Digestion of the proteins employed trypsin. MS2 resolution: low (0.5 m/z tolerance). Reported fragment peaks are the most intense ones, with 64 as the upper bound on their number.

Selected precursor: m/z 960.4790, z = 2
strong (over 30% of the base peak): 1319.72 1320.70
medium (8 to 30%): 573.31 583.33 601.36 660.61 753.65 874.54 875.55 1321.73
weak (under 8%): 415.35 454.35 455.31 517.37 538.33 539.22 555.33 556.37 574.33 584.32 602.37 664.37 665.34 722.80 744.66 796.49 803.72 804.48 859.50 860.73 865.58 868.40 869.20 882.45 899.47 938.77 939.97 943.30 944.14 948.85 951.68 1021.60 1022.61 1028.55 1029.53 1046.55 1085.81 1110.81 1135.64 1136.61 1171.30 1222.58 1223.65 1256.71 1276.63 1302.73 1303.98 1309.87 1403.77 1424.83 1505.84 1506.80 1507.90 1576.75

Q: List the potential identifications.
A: LAETWPSNFPIFGDTPK (high)

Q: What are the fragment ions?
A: 573.31 = a5 | 583.33 = b5-H2O | 601.36 = b5 | 602.37 = b5 iso1 | 660.61 = y12^2 | 664.37 = y6 | 665.34 = y6 iso1 | 753.65 = y13^2 | 874.54 = y8 | 882.45 = b8-NH3 | 899.47 = b8 | 951.68 = prec-H2O^2 | 1021.60 = y9 | 1028.55 = b9-H2O | 1029.53 = b9-NH3 | 1046.55 = b9 | 1135.64 = y10 | 1136.61 = y10 iso1 | 1222.58 = y11 | 1223.65 = y11 iso1 | 1256.71 = b11 | 1302.73 = y12-NH3 | 1319.72 = y12 | 1320.70 = y12 iso1 | 1403.77 = b12 | 1505.84 = y13 | 1506.80 = y13 iso1